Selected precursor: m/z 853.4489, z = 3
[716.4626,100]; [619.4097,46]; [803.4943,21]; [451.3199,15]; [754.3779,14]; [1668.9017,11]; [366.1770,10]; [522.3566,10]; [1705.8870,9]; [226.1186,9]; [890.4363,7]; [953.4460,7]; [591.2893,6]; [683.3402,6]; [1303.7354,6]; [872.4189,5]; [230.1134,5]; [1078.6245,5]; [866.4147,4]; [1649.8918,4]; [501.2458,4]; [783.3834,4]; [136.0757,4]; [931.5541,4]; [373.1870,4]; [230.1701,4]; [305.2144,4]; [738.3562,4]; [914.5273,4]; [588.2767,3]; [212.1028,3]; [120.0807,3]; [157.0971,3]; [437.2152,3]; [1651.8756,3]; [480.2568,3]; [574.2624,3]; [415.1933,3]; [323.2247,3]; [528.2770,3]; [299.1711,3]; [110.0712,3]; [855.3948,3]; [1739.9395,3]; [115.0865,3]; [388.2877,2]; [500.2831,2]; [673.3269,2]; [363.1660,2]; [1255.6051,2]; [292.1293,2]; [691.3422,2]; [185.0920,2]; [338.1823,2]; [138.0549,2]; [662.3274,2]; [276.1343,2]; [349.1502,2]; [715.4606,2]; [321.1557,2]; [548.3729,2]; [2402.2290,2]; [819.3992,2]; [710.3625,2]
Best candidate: TQQGLYQAPGPNPQFQSPPAK[+304.2071]
Conf.: 99%
Modified residues: a TMTpro tag on K21; Matched intensity: 78%; Backbone bonds with an ion: 14 of 20; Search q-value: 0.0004; From protein: Breast cancer anti-estrogen resistance protein 1 (Bcar1, Q63767); Taxon: Rattus norvegicus; Observed mass: 2557.325 Da
Assigned peaks: 716.4626 -> y4, 619.4097 -> y3, 803.4943 -> y5, 451.3199 -> y1, 1668.9017 -> y13, 366.1770 -> int. PGPN, 522.3566 -> y2, 226.1186 -> int. PQ, 890.4363 -> b8, 591.2893 -> int. PGPNPQ, 1303.7354 -> y9, 872.4189 -> b8-H2O, 230.1134 -> b2, 1078.6245 -> y7, 501.2458 -> int. PQFQ, 136.0757 -> immonium Y, 931.5541 -> y6, 373.1870 -> int. PQF, 305.2144 -> tag ion, 914.5273 -> y6-NH3, 588.2767 -> int. PQFQS, 212.1028 -> b2-H2O, 120.0807 -> immonium F, 157.0971 -> int. SP-CO, 437.2152 -> int. PNPQ, 1651.8756 -> y13-NH3, 415.1933 -> b4, 528.2770 -> b5, 299.1711 -> int. QGL, 1739.9395 -> y14, 500.2831 -> a5, 673.3269 -> b6-H2O, 363.1660 -> int. YQA, 1255.6051 -> b12, 292.1293 -> int. YQ, 691.3422 -> b6, 185.0920 -> int. SP, 276.1343 -> int. QF, 819.3992 -> b7

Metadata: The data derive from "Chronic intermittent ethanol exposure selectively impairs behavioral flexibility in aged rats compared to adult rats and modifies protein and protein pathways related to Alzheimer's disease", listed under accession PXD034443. Origin (species): Rattus norvegicus. Sample details: material: hippocampus; time: young adult (8 weeks old at start); tmt mix: ethanol gavage and water gavage rats; fraction: 20. Protease: trypsin. The instrument used was Q Exactive HF.